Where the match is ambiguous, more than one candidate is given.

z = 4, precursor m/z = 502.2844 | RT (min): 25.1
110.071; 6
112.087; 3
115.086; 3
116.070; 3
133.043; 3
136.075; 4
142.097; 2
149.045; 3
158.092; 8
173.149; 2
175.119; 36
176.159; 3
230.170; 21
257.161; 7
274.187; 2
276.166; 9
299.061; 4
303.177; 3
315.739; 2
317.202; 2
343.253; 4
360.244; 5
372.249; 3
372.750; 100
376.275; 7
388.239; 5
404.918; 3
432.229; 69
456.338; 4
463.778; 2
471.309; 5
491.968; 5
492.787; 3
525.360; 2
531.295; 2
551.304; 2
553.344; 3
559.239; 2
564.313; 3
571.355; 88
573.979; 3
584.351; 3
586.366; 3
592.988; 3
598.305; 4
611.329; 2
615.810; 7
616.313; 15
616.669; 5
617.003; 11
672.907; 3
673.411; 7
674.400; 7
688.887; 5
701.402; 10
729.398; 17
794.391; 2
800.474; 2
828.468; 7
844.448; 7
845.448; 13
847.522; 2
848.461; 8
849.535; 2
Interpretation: [TMT6plex]-SAYQDRDK[TMT6plex]PAQIR - 0.90
Calculated mass: 2005.1111 Da
Precursor mass error: -1.3 ppm
Share of listed intensity explained: 17%
Backbone bonds with an ion: 7 of 12
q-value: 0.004
Neutral mass: 2005.108 Da
Residues the ladder does not order: Q4-D5, R6-D7, P9-I12
Annotated peaks:
immonium R-NH3	112.087
immonium Y	136.075
y1-NH3	158.092
y1	175.119
intact tag	230.170
b1	317.202
a2	360.244
b2	388.239
y8+++	404.918
y6++	471.309
b3	551.304
y5	584.351
b5	794.391

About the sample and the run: The sample was prepared from Mus musculus. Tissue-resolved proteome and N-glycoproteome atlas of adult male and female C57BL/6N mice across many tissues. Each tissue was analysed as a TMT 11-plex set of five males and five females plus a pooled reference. Tissue lysis in RIPA, acetone precipitation, trypsin digestion, TMT11plex labelling, ZIC-HILIC glycopeptide enrichment; Vanquish Neo nanoLC, Orbitrap Exploris 240, DDA stepped HCD. The protease used was trypsin. The instrument in this experiment was Orbitrap Exploris 240; ions were fragmented by HCD.